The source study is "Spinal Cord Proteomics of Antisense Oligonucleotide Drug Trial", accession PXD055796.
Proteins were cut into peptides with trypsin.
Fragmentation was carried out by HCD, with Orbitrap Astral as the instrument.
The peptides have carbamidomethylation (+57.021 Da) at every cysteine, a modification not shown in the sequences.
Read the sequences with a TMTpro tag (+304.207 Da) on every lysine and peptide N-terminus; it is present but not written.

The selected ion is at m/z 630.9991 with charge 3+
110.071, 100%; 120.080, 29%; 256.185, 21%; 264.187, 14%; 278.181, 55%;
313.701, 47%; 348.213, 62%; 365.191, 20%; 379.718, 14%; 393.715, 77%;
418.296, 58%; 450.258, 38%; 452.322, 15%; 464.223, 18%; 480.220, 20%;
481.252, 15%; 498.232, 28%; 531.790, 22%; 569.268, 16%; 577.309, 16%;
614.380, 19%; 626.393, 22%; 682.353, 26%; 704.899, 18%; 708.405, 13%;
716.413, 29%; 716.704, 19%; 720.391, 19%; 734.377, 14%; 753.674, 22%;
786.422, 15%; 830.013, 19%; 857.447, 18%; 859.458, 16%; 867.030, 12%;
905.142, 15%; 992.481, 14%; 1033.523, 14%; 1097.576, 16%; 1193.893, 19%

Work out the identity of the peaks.
110.071 imm. H, 120.080 imm. F, 278.181 b2++, 313.701 b3++, 393.715 b4++, 418.296 b1, 450.258 b5++, 480.220 y5-H2O, 498.232 y5, 531.790 b6++, 569.268 y6, 626.393 b3, 682.353 y7, 786.422 b4, 992.481 y9

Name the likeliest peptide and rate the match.
IHACLYFIAPTGHS - confident

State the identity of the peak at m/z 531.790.
Ion b6++ is the peak at m/z 531.790: the first 6 residues (IHACLY), charge 2+.